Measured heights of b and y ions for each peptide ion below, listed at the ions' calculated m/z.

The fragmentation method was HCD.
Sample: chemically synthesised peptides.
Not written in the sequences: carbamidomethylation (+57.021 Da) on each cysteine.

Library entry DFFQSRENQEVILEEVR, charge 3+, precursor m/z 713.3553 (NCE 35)
175.119 647 y1
263.103 765 b2
274.187 630 y2
323.182 40 y5(2+)
379.724 23 y6(2+)
403.230 297 y3
410.171 138 b3
512.728 57 b8(2+)
532.273 625 y4
538.230 28 b4
576.757 193 b9(2+)
625.262 16 b5
641.278 156 b10(2+)
645.357 999 y5
757.402 86 y12(2+)
758.441 975 y6
800.918 383 y13(2+)
857.509 445 y7
864.947 429 y14(2+)
910.405 55 b7
938.482 538 y15(2+)
986.552 143 y8
1024.448 93 b8
1114.610 18 y9
1152.507 64 b9
1281.549 79 b10
1380.618 10 b11

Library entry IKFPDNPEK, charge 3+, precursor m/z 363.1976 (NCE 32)
147.113 350 y1
187.108 395 y3(2+)
242.186 258 b2
244.129 27 y4(2+)
276.155 182 y2
301.171 23 b5(2+)
350.169 147 y6(2+)
373.208 999 y3
389.255 365 b3
487.251 238 y4
487.751 35 y8(2+)
601.334 95 b5
602.278 158 y5
699.331 601 y6
846.399 120 y7

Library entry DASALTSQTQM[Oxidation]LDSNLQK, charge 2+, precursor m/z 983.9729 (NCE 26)
147.113 277 y1
274.103 168 b3
345.140 470 b4
458.225 476 b5
559.272 382 b6
589.330 383 y5
704.357 594 y6
817.441 234 y7
964.477 385 y8
1092.535 289 y9
1193.583 999 y10
1263.589 468 b12
1321.642 378 y11
1408.674 906 y12
1509.721 950 y13

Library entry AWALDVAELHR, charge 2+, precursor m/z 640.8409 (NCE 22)
175.119 187 y1
258.124 999 b2
312.178 210 y2
313.174 14 y5(2+)
329.161 946 b3
362.709 13 y6(2+)
420.222 18 y7(2+)
425.262 189 y3
442.245 203 b4
476.764 222 y8(2+)
512.283 806 y9(2+)
554.305 271 y4
557.272 229 b5
605.322 255 y10(2+)
625.342 738 y5
656.340 187 b6
724.410 456 y6
727.377 71 b7
839.437 887 y7
856.420 67 b8
952.521 573 y8
969.504 53 b9
1023.558 859 y9
1106.563 96 b10

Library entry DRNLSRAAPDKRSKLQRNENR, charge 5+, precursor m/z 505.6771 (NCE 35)
175.119 8 y1
272.135 4 b2
289.162 15 y2
371.701 6 b6(2+)
386.178 2 b3
407.220 1 b7(2+)
418.204 1 y3
434.245 5 y10(3+)
442.738 4 b8(2+)
460.920 2 b12(3+)
476.943 999 y11(3+)
491.265 56 b9(2+)
499.262 8 b4
529.297 2 y8(2+)
532.247 4 y4
547.636 6 y13(3+)
548.778 599 b10(2+)
572.813 12 y9(2+)
594.994 8 y15(3+)

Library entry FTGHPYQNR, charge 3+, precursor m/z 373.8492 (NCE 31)
175.119 92 y1
289.162 33 y2
339.172 67 y5(2+)
407.701 57 y6(2+)
417.220 57 y3
486.736 23 y8(2+)
580.284 137 y4
677.337 999 y5
814.395 14 y6

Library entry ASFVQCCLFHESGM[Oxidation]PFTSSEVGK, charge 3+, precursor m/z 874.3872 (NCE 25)
147.113 20 y1
159.076 48 b2
204.134 133 y2
303.203 78 y3
306.145 434 b3
405.213 309 b4
432.245 26 y4
476.243 407 y9(2+)
519.277 45 y5
533.272 114 b5
549.760 54 y10(2+)
578.271 17 y11(2+)
606.309 79 y6
686.308 20 y13(2+)
690.297 23 b11(2+)
693.302 19 b6
707.357 151 y7
733.813 24 b12(2+)
754.838 154 y14(2+)
762.324 88 b13(2+)
828.372 180 y15(2+)
835.842 196 b14(2+)
854.425 76 y8
884.914 71 y16(2+)
951.478 886 y9
957.902 24 b16(2+)
964.930 304 y17(2+)
966.417 25 b8
1008.426 20 b17(2+)
1044.945 885 y18(2+)
1098.514 21 y10
1108.974 999 y19(2+)
1113.486 19 b9
1155.535 90 y11
1158.508 498 y20(2+)
1159.979 23 b20(2+)
1232.042 120 y21(2+)
1242.567 84 y12
1466.619 26 b12
1508.669 21 y14
1523.641 25 b13
1670.676 77 b14

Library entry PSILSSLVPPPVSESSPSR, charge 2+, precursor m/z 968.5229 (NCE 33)
175.119 3 y1
185.092 36 b2
298.176 99 b3
359.204 6 y3
411.260 69 b4
446.236 5 y4
473.235 4 y9(2+)
498.292 43 b5
521.762 9 y10(2+)
533.268 19 y5
570.288 23 y11(2+)
585.324 42 b6
698.408 59 b7
749.342 7 y7
797.477 47 b8
894.529 5 b9
945.464 18 y9
1042.516 46 y10
1139.569 999 y11
1238.638 126 y12
1351.722 25 y13
1438.754 25 y14
1525.786 25 y15

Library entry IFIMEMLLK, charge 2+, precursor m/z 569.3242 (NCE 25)
147.113 41 y1
261.160 602 b2
374.244 88 b3
439.248 97 y7(2+)
512.782 27 y8(2+)
633.364 81 y5
764.404 378 y6
877.489 999 y7
1024.557 228 y8

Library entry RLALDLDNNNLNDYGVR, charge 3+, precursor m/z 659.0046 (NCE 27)
175.119 134 y1
270.192 47 b2
274.187 38 y2
331.209 246 y3
341.230 85 b3
341.716 13 b6(2+)
362.175 9 y6(2+)
399.229 13 b7(2+)
418.717 28 y7(2+)
454.314 177 b4
456.251 23 b8(2+)
494.272 310 y4
513.272 149 b9(2+)
532.760 8 y9(2+)
569.341 437 b5
570.294 207 b10(2+)
589.781 10 y10(2+)
609.299 292 y5
626.836 195 b11(2+)
682.425 274 b6
703.837 10 y12(2+)
723.342 999 y6
741.371 20 b13(2+)
797.452 372 b7
836.426 369 y7
911.495 198 b8
950.469 184 y8
1025.537 113 b9
1064.512 52 y9
1139.580 174 b10
1178.555 15 y10
1252.664 19 b11
1293.582 10 y11

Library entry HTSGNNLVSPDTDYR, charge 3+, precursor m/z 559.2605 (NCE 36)
175.119 103 y1
239.114 146 b2
306.130 114 b6(2+)
326.146 27 b3
338.182 748 y2
362.672 24 b7(2+)
383.167 76 b4
383.672 166 y6(2+)
427.188 24 y7(2+)
453.209 36 y3
497.210 261 b5
554.257 237 y4
611.253 999 b6
669.284 192 y5
724.337 310 b7
766.337 348 y6
853.369 642 y7
952.437 266 y8